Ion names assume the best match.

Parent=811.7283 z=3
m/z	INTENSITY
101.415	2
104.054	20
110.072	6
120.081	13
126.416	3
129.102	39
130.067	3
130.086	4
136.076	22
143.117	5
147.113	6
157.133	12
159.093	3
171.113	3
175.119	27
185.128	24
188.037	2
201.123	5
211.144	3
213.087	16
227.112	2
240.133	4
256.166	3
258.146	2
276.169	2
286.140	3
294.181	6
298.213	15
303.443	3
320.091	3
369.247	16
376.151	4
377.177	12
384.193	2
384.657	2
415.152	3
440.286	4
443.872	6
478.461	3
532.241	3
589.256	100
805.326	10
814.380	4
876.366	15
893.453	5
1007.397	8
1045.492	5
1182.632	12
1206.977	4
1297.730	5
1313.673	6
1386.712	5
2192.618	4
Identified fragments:
175.119 y1 +R
377.177 y3 +SD
589.256 y5 +PD
805.326 y7 +TD
876.366 y8 +A
1007.397 y9 +M
185.128 b2 +LA
298.213 b3 +I
369.247 b4 +A
1182.632 b12
1313.673 b13 +M
157.133 a2
213.087 DP internal
240.133 EK-H2O internal
256.166 AIA internal
258.146 EK internal
104.054 imm. M
Hits:
1) LAIALAEKEGADMLMATDPDSDR, probability 0.99
Molecular formula: C101H169N27O38S2 | Theoretical neutral mass: 2432.1563 Da | Share of listed intensity explained: 61% | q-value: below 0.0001 | Precursor neutral mass: 2432.163 Da

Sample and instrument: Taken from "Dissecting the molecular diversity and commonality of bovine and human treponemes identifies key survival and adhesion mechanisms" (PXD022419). Protease: trypsin. MS instrument: Q Exactive.